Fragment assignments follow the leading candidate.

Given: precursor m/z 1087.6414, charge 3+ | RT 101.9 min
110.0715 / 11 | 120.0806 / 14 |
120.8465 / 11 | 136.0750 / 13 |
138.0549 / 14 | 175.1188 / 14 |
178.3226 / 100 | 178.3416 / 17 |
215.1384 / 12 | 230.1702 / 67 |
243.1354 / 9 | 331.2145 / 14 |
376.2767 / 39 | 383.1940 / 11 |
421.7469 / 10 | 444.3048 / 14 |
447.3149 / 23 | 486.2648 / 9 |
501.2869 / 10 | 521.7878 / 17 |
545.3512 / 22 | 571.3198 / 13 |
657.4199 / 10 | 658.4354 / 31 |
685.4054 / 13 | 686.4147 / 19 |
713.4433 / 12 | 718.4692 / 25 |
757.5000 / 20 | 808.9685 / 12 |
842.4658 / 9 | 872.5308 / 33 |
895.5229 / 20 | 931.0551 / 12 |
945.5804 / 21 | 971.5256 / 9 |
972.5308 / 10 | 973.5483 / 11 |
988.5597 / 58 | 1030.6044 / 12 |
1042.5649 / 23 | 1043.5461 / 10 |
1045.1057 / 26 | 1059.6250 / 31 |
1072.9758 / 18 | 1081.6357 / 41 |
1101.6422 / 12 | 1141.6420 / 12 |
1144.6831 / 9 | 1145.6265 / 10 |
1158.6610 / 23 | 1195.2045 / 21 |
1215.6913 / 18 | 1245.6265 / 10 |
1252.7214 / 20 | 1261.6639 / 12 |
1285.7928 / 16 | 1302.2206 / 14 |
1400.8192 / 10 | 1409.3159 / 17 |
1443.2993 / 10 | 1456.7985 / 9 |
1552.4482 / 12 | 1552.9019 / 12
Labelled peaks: [(376.2767, "y1"), (447.3149, "y2"), (718.4692, "y5"), (945.5804, "y7"), (1059.6250, "y8"), (1285.7928, "y10"), (1400.8192, "y11"), (1144.6831, "y18 2+"), (1195.2045, "y19 2+"), (1252.7214, "y20 2+"), (1302.2206, "y21 2+"), (1409.3159, "y23 2+"), (331.2145, "b1"), (444.3048, "b2"), (545.3512, "b3"), (658.4354, "b4"), (757.5000, "b5"), (872.5308, "b6"), (1030.6044, "b8"), (895.5229, "b13 2+"), (931.0551, "b14 2+"), (988.5597, "b15 2+"), (1045.1057, "b16 2+"), (1101.6422, "b17 2+"), (1158.6610, "b18 2+"), (1215.6913, "b19 2+"), (1443.2993, "b24 2+"), (1081.6357, "parent-H2O 3+"), (215.1384, "internal LT"), (657.4199, "internal K[+229.1629]ADL"), (230.1702, "intact tag")]
Candidate: [+229.1629]-TLTIVDTGIGMTK[+229.1629]ADLINNLGTIAK[+229.1629]
Confidence: 50%
Other contenders: [+229.1629]-TLTLVDTGIGMTK[+229.1629]ADLINNLGTIAK[+229.1629] 50%
Neutral mass: 3259.902 Da

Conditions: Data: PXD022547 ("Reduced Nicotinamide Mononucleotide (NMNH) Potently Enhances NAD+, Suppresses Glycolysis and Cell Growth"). The sample is from Homo sapiens. Sample details: material: cultured cells. Protein cleavage by trypsin. MS2 spectra: HCD, acquired on Orbitrap Fusion Lumos.